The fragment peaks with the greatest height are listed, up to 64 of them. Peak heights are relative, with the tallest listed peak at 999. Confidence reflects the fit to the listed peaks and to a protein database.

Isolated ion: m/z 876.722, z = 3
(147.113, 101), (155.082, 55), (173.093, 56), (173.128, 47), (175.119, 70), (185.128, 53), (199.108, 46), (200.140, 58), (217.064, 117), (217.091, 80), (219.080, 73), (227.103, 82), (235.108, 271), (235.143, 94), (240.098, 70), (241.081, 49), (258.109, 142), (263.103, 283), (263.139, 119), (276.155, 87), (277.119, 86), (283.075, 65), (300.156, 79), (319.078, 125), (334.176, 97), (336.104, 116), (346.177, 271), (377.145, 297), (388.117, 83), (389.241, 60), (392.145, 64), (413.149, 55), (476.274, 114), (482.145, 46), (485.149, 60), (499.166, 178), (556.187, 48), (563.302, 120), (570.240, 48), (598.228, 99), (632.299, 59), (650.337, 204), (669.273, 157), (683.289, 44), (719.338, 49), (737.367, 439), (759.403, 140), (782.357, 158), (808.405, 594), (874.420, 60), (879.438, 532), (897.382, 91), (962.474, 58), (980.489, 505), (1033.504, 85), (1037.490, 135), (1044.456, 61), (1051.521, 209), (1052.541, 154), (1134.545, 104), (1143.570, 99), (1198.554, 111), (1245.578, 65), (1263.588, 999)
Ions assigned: 147.113 = y1; 155.082 = int. AT-H2O; 173.093 = int. AT; 185.128 = int. AL; 219.080 = int. M[Oxidation]A; 235.108 = int. DF-CO; 235.143 = int. YV-CO; 240.098 = int. EQ-H2O; 258.109 = int. EQ; 263.103 = int. DF; 263.139 = int. YV; 276.155 = y2; 277.119 = int. FE; 300.156 = int. ALD; 334.176 = int. YVA; 336.104 = b2; 389.241 = y3; 392.145 = int. DFE; 476.274 = y4; 485.149 = int. C[Cysteinyl]YV; 499.166 = b3; 556.187 = int. C[Cysteinyl]YVA; 563.302 = y5; 570.240 = a4; 598.228 = b4; 650.337 = y6; 669.273 = b5; 719.338 = y14-H2O^2; 737.367 = y7; 782.357 = b6; 808.405 = y8; 879.438 = y9; 897.382 = b7; 962.474 = y10-H2O; 980.489 = y10; 1033.504 = y11-H2O; 1044.456 = b8; 1051.521 = y11; 1198.554 = y12
Best candidate: LC[Cysteinyl]YVALDFEQEM[Oxidation]ATAASSSSLEK
Confidence in the match: probable, 90%
Other contenders: none in contention
Modifications: cysteinylation on C2 and oxidation on M12 | Chemical formula: C110H174N26O42S3 | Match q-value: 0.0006 | Precursor neutral mass: 2627.144 Da

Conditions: Organism: Homo sapiens. Sample details: material: cells; extract: streptavidin pull-down of biotinylated proteins. Digestion protease: trypsin. Instrument | Q Exactive HF. The peak lists were processed by MaxQuant, which moves fragments of known charge to their 1+ m/z.